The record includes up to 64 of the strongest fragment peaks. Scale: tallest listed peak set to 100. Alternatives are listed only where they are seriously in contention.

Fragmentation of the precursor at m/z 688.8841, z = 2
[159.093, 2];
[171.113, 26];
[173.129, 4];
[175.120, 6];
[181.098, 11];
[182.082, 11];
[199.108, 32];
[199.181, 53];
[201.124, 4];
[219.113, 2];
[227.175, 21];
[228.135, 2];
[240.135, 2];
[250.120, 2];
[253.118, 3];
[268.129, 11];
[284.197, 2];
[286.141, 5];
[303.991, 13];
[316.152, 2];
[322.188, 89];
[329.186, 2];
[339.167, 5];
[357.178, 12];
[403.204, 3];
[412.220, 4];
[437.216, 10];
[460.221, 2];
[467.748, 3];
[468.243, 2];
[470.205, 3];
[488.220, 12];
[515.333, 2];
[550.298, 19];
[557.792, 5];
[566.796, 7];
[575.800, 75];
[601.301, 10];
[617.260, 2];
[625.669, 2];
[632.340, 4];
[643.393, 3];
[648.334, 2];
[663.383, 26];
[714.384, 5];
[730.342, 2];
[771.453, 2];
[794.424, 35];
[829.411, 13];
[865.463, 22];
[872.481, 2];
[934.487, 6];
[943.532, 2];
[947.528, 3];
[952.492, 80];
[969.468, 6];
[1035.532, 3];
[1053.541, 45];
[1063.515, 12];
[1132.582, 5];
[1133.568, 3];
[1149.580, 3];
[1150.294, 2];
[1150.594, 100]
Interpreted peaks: [(1150.594, "y10"), (322.188, "y2"), (952.492, "y8"), (575.800, "y10 2+"), (199.181, "a2"), (1053.541, "y9"), (794.424, "y6"), (199.108, "int(PT)"), (663.383, "y5"), (171.113, "int(PT-CO)"), (865.463, "y7"), (227.175, "b2"), (550.298, "y4"), (488.220, "int(PTSAM)"), (357.178, "int(PTSA)"), (181.098, "int(PT-H2O)"), (268.129, "int(PTS-H2O)"), (437.216, "y3"), (601.301, "int(PTSAMI)"), (566.796, "y10-H2O 2+"), (934.487, "y8-H2O"), (175.120, "y1"), (286.141, "int(PTS)"), (714.384, "b7"), (1132.582, "y10-H2O"), (632.340, "y11 2+"), (1035.532, "y9-H2O"), (1133.568, "y10-NH3"), (467.748, "y8-H2O 2+"), (403.204, "int(SAMI)")]
Suggested sequence: ILPTSAMILDFR
Assignment confidence: secure
Chemical formula: C63H105N15O17S; Calculated monoisotopic mass: 1375.7534 Da; Precursor mass error: +0.2 ppm

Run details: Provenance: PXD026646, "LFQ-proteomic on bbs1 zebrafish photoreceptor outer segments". The sample originates from Danio rerio. Study of the role of Bbs1/BBSome in zebrafish photoreceptor outer segment protein composition. Outer segments were mechanically isolated and sucrose-gradient enriched from adult (5 month) zygotic bbs1 mutants and wild-type sibling controls (4 pooled samples each) and analysed by label-free quantitative proteomics. Sample conditions: material: photoreceptor outer segments (retina); genotype: bbs1 knockout; time: adult, 5 months; extract: sucrose gradient enriched outer segments. Digestion was done with trypsin. Measured on Q Exactive HF (HCD).